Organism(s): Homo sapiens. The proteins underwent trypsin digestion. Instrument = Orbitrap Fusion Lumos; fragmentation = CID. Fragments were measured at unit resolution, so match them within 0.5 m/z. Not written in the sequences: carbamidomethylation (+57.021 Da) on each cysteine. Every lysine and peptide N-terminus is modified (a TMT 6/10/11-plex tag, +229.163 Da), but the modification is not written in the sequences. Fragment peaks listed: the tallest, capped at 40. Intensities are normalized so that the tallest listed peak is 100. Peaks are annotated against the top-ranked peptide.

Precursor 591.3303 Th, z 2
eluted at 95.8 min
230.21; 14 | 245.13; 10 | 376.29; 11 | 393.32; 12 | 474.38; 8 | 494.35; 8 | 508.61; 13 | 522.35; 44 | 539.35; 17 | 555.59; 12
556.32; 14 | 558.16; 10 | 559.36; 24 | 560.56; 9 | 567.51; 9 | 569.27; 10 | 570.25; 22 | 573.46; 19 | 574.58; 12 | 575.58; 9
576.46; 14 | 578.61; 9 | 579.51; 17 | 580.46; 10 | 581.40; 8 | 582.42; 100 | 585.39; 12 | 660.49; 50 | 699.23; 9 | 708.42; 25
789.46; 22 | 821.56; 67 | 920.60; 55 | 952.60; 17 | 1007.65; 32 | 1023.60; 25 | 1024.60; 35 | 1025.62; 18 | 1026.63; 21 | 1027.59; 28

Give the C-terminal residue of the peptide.
Residue: arginine (R).

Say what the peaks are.
y4 474.38
y5 +W 660.49
y6 +E 789.46
b1 +Y 393.32
b2 +E 522.35
b3 +W 708.42
b4 +L 821.56
b5 +V 920.60
b6 +S 1007.65
y2-NH3 245.13
a2 494.35
parent-H2O++ 582.42

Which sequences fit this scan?
YEWLVSR
Confidence: 0.99